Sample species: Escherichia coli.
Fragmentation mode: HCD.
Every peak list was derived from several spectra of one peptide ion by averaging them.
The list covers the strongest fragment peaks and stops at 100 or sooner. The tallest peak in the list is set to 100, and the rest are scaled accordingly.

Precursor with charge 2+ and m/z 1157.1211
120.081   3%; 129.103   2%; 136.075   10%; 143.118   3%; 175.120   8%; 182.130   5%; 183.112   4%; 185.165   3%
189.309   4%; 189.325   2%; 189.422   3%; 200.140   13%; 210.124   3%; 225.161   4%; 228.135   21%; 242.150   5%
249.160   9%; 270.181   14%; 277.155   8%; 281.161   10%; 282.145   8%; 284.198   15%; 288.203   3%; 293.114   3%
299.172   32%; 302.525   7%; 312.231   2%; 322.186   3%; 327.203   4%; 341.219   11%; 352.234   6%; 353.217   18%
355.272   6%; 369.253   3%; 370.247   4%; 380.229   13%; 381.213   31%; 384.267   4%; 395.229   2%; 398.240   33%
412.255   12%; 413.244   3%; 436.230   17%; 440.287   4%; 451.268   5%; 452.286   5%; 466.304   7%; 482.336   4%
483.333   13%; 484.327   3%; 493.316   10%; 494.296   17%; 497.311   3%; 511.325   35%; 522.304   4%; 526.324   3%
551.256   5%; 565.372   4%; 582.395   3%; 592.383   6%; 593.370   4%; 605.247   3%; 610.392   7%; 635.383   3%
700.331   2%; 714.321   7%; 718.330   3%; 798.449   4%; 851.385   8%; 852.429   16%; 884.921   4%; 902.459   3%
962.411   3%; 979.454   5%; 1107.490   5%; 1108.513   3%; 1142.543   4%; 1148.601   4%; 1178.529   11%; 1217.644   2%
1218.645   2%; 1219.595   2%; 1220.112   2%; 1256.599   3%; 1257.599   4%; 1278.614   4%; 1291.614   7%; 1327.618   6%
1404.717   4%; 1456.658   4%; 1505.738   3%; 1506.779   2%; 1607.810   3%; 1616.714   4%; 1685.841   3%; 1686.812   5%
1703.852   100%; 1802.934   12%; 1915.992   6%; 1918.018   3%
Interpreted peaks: 175.12 -> y1 +R, 322.19 -> y2 +F, 436.23 -> y3 +N, 551.26 -> y4 +D, 714.32 -> y5 +Y, 851.39 -> y6 +H, 979.45 -> y7 +Q, 1107.49 -> y8 +Q, 1178.53 -> y9 +A, 1291.61 -> y10 +L, 1404.72 -> y11 +L, 1505.74 -> y12 +T, 1703.85 -> y14 +PT, 852.43 -> y14²⁺, 1802.93 -> y15 +V, 1915.99 -> y16 +L, 228.14 -> b2 +QV, 299.17 -> b3 +A, 398.24 -> b4 +V, 511.33 -> b5 +L, 610.39 -> b6 +V, 962.41 -> y7-NH3, 1685.84 -> y14-H2O, 1686.81 -> y14-NH3, 210.12 -> b2-H2O, 281.16 -> b3-H2O, 282.15 -> b3-NH3, 380.23 -> b4-H2O, 381.21 -> b4-NH3, 493.32 -> b5-H2O, 494.30 -> b5-NH3, 592.38 -> b6-H2O, 593.37 -> b6-NH3, 200.14 -> a2, 370.25 -> a4, 483.33 -> a5, 582.40 -> a6, 1148.60 -> precursor-NH3²⁺, 270.18 -> internal VAV, 284.20 -> internal AVL, 312.23 -> internal VLV, 413.24 -> internal PTTL, 526.32 -> internal PTTLL, 120.08 -> imm F, 136.08 -> imm Y
Candidate: QVAVLVPTTLLAQQHYDNFR
Posterior probability: 0.99
Molecular formula: C105H165N29O30
Intensity explained: 69%
Bond coverage: 17 of 19
From protein: Transcription-repair-coupling factor (mfd, P30958)
Location: 651-670
Order not shown by the fragments: Q1-V2, P7-T8